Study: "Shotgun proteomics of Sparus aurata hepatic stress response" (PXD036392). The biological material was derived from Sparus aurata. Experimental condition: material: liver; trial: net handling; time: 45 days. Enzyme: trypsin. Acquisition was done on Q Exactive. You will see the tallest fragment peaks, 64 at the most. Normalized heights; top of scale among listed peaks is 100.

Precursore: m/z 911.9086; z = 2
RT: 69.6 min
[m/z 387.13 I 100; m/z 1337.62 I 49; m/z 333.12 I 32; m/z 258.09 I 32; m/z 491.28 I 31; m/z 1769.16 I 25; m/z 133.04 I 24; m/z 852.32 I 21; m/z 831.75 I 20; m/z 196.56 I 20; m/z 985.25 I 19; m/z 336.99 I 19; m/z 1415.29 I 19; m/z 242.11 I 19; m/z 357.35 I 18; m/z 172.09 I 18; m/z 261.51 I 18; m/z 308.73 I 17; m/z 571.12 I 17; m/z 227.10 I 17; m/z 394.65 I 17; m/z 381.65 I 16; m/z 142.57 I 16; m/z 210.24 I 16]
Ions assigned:
  491.28 y5
  1337.62 y13
  258.09 b2 +C(cam)P
  387.13 b3 +E
  133.04 a1
Best candidate: C(cam)PEVGEANAMC(cam)IATATK
Match confidence: probable, 90%
Also possible: none found
Mods: carbamidomethylation on C1 and carbamidomethylation on C11
Theoretical neutral mass: 1821.8059 Da
Error: -1.8 ppm
Matched intensity: 39%
Bond coverage: 4 of 16
From protein: pyridoxal 5'-phosphate synthase (PNPO, A0A671WPR2)
Location: 97-113
Taxon: Sparus aurata
Neutral mass: 1821.803 Da